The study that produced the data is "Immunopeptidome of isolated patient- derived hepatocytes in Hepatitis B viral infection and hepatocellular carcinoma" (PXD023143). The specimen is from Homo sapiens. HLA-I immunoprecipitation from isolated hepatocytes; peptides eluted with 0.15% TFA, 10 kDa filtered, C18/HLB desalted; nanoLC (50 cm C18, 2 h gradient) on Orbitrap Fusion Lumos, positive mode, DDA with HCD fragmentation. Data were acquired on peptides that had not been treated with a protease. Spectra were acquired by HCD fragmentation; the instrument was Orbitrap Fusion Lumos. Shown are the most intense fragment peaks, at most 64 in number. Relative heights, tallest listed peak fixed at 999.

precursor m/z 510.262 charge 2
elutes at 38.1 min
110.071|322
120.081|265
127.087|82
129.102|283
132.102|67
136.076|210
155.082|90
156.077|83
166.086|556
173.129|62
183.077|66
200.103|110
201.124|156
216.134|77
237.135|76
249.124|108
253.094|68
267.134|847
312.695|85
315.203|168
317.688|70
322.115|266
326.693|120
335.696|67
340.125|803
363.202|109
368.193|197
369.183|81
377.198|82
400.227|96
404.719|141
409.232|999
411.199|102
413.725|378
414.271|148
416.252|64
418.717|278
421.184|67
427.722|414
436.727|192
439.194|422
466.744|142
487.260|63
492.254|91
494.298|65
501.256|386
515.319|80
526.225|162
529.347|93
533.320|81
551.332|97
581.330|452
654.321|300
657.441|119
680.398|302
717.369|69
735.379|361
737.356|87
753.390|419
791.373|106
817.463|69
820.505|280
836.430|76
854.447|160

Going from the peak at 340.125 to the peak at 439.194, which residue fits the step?
Taking the difference yields 99.069, in agreement with valine (V), residue mass 99.068.

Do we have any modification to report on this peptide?
Negative.

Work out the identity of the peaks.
{"y1 +F": 166.09, "y2 +T": 267.13, "y4 +KV": 494.30, "y5 +S": 581.33, "y6 +V": 680.40, "y7 +H": 817.46, "y7++": 409.23, "y8++ +D": 466.74, "b3 +SDH": 340.13, "b4 +V": 439.19, "b5 +S": 526.23, "b6 +K": 654.32, "b7 +V": 753.39, "b7++": 377.20, "b8++ +T": 427.72, "y2-H2O": 249.12, "y7-H2O++": 400.23, "b3-H2O": 322.12, "b4-H2O": 421.18, "b7-H2O": 735.38, "b7-H2O++": 368.19, "b8-H2O": 836.43, "b8-H2O++": 418.72, "a4": 411.20, "parent-H2O++": 501.26, "internal VT-CO": 173.13, "internal VT": 201.12, "internal SK": 216.13, "internal HV": 237.14, "internal DH": 253.09, "internal VSK": 315.20, "internal VSKV": 414.27, "internal SKVT": 416.25, "H immonium": 110.07, "F immonium": 120.08}

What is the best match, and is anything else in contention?
  SDHVSKVTF (prob. 99%)

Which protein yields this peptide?
Leptin receptor (LEPR, P48357), residues 385 to 393.

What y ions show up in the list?
y1, y2, y4, y5, y6, y7 and y8.

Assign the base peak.
You are looking at y7++ at m/z 409.232, which corresponds to the last 7 residues (HVSKVTF), charge 2+.